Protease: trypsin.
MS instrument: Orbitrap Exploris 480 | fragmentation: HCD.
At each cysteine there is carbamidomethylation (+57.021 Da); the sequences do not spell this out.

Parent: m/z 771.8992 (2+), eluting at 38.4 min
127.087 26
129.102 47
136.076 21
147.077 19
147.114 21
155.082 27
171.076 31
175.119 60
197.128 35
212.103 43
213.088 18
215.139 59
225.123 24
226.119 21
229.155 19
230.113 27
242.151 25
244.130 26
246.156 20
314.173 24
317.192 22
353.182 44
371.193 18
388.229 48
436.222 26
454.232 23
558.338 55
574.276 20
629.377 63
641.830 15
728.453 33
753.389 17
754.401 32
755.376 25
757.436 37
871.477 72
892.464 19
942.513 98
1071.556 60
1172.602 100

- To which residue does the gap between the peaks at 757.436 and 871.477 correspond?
  The residue mass of asparagine (N) is 114.043, which matches the gap of 114.041.

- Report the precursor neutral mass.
  1541.784 Da; that is (m/z − 1.00728) times 2.

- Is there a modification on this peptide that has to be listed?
  No modification to report.

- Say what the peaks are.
  - 175.119: y1+
- 212.103: internal QT-H2O
- 215.139: a2+
- 225.123: b2-H2O+
- 230.113: internal QT
- 242.151: internal LQ
- 246.156: y2+
- 317.192: y3+
- 353.182: b3-H2O+
- 371.193: b3+
- 388.229: y4+
- 454.232: b4-H2O+
- 558.338: y6+
- 629.377: y7+
- 641.830: y13-H2O++
- 757.436: y8+
- 871.477: y9+
- 942.513: y10+
- 1071.556: y11+
- 1172.602: y12+

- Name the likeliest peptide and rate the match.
  ELQTEANQAGIAAAR
Reliability: very strong, 99%

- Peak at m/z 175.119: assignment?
  The signal at m/z 175.119 corresponds to y1+, namely the last residue (R), charge 1+.